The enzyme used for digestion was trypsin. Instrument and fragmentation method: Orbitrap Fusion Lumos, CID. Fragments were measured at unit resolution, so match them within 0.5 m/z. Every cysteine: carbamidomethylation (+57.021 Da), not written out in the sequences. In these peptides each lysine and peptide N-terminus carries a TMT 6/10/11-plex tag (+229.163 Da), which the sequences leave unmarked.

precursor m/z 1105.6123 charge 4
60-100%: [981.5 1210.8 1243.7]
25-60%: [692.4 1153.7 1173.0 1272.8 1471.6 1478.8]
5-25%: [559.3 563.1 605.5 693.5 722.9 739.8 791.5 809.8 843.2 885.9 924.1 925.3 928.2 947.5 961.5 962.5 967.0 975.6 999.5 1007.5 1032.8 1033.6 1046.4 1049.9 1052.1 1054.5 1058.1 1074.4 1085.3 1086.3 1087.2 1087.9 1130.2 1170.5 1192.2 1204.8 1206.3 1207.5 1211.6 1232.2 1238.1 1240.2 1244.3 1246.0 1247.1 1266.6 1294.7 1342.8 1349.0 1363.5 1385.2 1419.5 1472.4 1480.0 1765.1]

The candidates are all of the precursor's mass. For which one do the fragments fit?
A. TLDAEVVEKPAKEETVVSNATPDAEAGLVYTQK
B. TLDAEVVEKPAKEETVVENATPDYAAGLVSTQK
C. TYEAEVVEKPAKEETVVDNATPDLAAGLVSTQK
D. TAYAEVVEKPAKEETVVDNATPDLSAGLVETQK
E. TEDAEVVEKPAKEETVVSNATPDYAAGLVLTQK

B - TLDAEVVEKPAKEETVVENATPDYAAGLVSTQK.

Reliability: confident, 99%
Labelled peaks: 605.5 = y3, 692.4 = y4, 791.5 = y5, 961.5 = y7, 1032.8 = y8, 1266.6 = y10, 1478.8 = y12, 739.8 = y12++, 947.5 = y16++, 559.3 = b3, 722.9 = b9++, 1049.9 = b13++, 809.8 = b16+++, 843.2 = b17+++, 885.9 = b18+++, 1385.2 = b19++, 924.1 = b19+++, 1471.6 = b21++, 981.5 = b21+++, 1052.1 = b23+++, 1130.2 = b25+++, 1153.7 = b26+++, 1173.0 = b27+++, 1210.8 = b28+++, 1243.7 = b29+++, 1349.0 = b32+++, 693.5 = y4 isotope, 962.5 = y7 isotope, 1033.6 = y8 isotope